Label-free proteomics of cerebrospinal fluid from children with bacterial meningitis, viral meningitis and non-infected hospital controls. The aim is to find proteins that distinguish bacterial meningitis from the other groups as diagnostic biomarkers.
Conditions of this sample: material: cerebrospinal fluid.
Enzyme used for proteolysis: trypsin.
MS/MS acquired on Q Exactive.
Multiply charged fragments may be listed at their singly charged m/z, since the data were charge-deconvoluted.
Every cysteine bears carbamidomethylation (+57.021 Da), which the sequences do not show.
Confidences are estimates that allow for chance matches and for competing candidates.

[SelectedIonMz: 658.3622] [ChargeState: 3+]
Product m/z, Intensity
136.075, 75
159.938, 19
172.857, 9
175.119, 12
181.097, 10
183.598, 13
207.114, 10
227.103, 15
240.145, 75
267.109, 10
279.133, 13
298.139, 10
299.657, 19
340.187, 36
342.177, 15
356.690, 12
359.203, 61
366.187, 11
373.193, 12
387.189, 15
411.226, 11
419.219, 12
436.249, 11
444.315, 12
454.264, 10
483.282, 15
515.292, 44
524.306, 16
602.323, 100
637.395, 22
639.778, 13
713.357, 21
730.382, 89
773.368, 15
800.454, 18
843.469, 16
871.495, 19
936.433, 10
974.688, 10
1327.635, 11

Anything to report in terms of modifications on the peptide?
No, none.

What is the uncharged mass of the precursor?
The calculation (m/z − 1.00728) × 3 returns 1972.065 Da.

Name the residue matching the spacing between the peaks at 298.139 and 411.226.
Gap 113.087: leucine or isoleucine (L/I), residue mass 113.084.

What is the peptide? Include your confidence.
{"APELLIYAASTLQSGVPSR": "very high"}

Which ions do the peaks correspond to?
ion	m/z
Imm-Y	136.075
y1	175.119
int. PE	227.103
b3	298.139
int. PEL	340.187
y3-NH3	342.177
y7-H2O^2+	356.690
y3	359.203
b4	411.226
y5	515.292
b5	524.306
y6	602.323
b6	637.395
y7-NH3	713.357
y7	730.382
b7	800.454
y8	843.469
b8	871.495

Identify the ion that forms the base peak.
That peak, m/z 602.323, is y6: the last 6 residues (SGVPSR), charge 1+.

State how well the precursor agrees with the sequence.
The error is +0.9 ppm relative to the theoretical m/z of 658.3616.

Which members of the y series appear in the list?
y1, y3, y5, y6, y7 and y8.